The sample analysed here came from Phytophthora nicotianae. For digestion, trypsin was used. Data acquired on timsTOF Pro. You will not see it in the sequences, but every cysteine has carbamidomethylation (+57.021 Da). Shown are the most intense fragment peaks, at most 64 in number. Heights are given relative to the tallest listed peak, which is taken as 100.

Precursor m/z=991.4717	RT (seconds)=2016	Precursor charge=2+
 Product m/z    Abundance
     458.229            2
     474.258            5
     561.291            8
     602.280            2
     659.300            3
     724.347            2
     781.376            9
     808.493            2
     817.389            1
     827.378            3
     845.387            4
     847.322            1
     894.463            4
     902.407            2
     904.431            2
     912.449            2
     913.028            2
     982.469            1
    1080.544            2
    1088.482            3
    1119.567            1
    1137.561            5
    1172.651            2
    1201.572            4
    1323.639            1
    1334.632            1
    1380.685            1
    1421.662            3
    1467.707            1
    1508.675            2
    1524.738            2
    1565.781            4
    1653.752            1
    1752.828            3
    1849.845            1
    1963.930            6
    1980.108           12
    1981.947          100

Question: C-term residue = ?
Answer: K = lysine.

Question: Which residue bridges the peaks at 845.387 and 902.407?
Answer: Gap of 57.020 observed, consistent with residue mass 57.021 for glycine (G).

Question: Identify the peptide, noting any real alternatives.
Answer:
1. SAAVQ[Deamidated]GSGWGWLGYSPETK	secure, 98%

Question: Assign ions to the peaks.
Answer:
  474.258 y4
  561.291 y5
  724.347 y6
  781.376 y7
  894.463 y8
  1080.544 y9
  1137.561 y10
  1323.639 y11
  1380.685 y12
  1467.707 y13
  1524.738 y14
  1653.752 y15
  827.378 y15++
  1752.828 y16
  912.449 y17++
  458.229 b5
  602.280 b7
  659.300 b8
  845.387 b9
  902.407 b10
  1088.482 b11
  1201.572 b12
  1421.662 b14
  1508.675 b15
  1119.567 y10-H2O
  817.389 a9
  982.469 p-H2O++
  1981.947 p

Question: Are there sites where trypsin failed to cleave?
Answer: No missed cleavages.

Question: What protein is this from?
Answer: Superoxide dismutase [Fe] (L914_17221, W2MI28), residues 138 to 156; it is shared, with other genes numbering 3.

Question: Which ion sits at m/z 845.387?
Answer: The peak at m/z 845.387 is b9: the first 9 residues (SAAVQGSGW), charge 1+.